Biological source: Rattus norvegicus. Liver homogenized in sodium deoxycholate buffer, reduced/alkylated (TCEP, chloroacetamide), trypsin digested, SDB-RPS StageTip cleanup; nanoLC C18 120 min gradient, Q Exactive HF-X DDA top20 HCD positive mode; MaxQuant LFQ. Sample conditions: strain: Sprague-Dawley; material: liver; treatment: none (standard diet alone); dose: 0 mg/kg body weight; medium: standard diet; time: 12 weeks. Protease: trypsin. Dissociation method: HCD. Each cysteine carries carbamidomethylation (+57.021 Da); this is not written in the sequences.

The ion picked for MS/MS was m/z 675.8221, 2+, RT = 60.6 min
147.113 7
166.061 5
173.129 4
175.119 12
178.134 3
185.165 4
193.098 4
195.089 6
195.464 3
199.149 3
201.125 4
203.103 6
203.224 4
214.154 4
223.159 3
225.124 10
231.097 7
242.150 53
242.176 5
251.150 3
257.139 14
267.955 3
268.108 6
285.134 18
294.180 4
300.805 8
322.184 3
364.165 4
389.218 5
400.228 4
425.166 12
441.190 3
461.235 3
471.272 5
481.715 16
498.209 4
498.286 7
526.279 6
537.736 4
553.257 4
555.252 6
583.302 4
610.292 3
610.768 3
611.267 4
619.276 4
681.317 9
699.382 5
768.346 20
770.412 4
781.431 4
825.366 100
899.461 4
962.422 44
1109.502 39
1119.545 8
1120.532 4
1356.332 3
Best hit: IQFHGSGAACFR, 99%
Chemical formula: C59H87N19O16S | Mass error: -0.2 ppm | Intensity explained: 71% | Backbone bonds with an ion: 9 of 11
Assignments:
  825.366 y8+
  242.150 b2+
  962.422 y9+
  1109.502 y10+
  768.346 y7+
  285.134 internal FH
  481.715 y9++
  257.139 internal FH-CO
  175.119 y1+
  225.124 b2-NH3+
  681.317 y6+
  498.286 a4+
  526.279 b4+
  195.089 internal HG
  555.252 y10++
  389.218 b3+
  214.154 a2+
  553.257 y4+
  619.276 y11++
  583.302 b5+
  611.267 y11-NH3++ M+1
  610.768 y11-NH3++
  322.184 y2+